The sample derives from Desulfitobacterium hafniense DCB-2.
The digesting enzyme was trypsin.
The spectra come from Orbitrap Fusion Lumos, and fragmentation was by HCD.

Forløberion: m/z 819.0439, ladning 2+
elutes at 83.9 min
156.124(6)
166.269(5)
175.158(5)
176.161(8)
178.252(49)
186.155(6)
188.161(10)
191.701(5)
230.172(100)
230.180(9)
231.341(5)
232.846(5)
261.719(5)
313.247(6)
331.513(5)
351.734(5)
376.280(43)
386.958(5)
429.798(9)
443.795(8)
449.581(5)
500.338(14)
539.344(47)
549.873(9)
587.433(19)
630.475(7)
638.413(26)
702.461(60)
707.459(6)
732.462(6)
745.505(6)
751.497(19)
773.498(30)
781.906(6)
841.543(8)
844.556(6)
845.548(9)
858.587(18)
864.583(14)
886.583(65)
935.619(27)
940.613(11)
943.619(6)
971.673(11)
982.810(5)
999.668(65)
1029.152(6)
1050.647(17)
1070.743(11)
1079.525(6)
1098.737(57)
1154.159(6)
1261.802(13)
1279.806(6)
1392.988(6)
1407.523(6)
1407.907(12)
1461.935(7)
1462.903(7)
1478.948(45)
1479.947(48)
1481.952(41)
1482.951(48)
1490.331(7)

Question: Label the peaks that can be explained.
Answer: {"intact tag": 230.172, "b5+": 999.668, "b4+": 886.583, "b2+": 702.461, "b6+": 1098.737, "y2+": 539.344, "y1+": 376.280, "b3+": 773.498, "y6+": 935.619, "y3+": 638.413, "b1+": 587.433, "y4+": 751.497, "a4+": 858.587, "y7+": 1050.647, "b5++": 500.338, "y5+": 864.583, "b7+": 1261.802, "a6+": 1070.743, "a5+": 971.673, "b6++": 549.873, "b4++": 443.795, "a3+": 745.505}

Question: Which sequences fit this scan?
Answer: (+229.16)-K(+229.16)DALLVYK(+229.16)
Confidence in the match: 99%

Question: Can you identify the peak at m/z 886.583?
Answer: m/z 886.583 = b4+; the first 4 residues (KDAL), charge 1+.

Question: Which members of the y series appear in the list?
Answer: y1, y2, y3, y4, y5, y6 and y7.